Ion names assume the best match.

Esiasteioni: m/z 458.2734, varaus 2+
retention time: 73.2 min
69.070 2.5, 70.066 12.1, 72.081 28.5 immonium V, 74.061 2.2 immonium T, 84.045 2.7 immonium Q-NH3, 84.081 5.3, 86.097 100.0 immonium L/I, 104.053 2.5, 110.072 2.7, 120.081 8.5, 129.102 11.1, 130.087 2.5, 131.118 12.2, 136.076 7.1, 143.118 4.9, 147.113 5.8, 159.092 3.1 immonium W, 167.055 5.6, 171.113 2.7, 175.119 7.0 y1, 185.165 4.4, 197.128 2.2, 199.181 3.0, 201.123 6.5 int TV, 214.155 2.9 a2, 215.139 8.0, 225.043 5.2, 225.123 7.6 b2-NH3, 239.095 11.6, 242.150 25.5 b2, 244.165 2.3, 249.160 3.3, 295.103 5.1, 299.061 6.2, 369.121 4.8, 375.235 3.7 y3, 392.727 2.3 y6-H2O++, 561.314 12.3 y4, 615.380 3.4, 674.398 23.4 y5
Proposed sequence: IQIWTVR
Confidence: 0.95
Other contenders: none in contention
Modified residues: none | Theoretical neutral mass: 914.5338 Da | Precursor error: -1.7 ppm | Intensity explained: 61% | From protein: Elongator complex protein 2 (CNAG_03940, J9VP43) | Species: Cryptococcus neoformans | Observed mass: 914.532 Da

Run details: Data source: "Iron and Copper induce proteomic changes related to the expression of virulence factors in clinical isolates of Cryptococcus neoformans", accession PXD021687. Sample organism: Cryptococcus neoformans VNI. Sample details: strain: clinical isolate 2807 (VNI); material: cytoplasmic protein extract of yeast cells; medium: minimal medium. Peptides were produced with trypsin as the protease. What were the spectra measured on? Q Exactive HF.